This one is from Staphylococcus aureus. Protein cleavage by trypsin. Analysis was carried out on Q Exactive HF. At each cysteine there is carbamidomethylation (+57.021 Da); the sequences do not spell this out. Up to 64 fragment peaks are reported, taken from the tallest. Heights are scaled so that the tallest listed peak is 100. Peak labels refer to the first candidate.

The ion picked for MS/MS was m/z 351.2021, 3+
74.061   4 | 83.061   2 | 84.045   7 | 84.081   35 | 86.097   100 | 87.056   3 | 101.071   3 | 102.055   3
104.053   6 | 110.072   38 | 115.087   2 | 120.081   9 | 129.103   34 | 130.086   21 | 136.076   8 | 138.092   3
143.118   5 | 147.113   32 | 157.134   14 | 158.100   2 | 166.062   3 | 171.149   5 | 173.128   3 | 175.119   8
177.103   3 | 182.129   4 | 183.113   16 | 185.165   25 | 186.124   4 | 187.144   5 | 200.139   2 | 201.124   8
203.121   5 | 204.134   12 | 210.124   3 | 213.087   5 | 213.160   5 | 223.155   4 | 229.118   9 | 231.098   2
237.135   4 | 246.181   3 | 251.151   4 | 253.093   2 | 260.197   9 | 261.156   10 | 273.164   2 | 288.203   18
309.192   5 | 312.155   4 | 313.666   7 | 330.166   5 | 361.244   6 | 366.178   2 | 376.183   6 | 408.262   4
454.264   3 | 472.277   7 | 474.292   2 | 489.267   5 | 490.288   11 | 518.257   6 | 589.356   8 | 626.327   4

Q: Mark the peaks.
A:
* 147.113 = y1 +K
* 74.061 = y1++
* 204.134 = y2 +G
* 261.156 = y3 +G
* 376.183 = y4 +N[+0.9840]
* 489.267 = y5 +I
* 626.327 = y6 +H
* 313.666 = y6++
* 129.103 = y1-H2O
* 130.086 = y1-NH3
* 186.124 = y2-H2O
* 210.124 = b2-H2O
* 309.192 = b3-H2O
* 408.262 = b4-H2O
* 273.164 = b5-H2O++
* 101.071 = a1
* 200.139 = a2
* 201.124 = internal IN[+0.9840]-CO
* 223.155 = internal HI-CO
* 229.118 = internal IN[+0.9840]
* 237.135 = internal VH
* 251.151 = internal HI
* 366.178 = internal HIN[+0.9840]
* 84.045 = imm Q-NH3
* 84.081 = imm K-NH3
* 86.097 = imm L/I
* 110.072 = imm H

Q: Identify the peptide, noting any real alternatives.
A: QVVVHIN[+0.9840]GGK
ID confidence: near certain

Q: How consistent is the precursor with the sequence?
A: Since the calculated m/z is 351.2013, the error works out to +2.2 ppm.

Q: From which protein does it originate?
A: Small ribosomal subunit protein bS1 (rpsA, Q99U14), residues 30 to 39.

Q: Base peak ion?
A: Identity of m/z 86.097: imm L/I - the immonium ion of leucine or isoleucine.

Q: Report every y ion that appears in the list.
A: y1, y2, y3, y4, y5 and y6.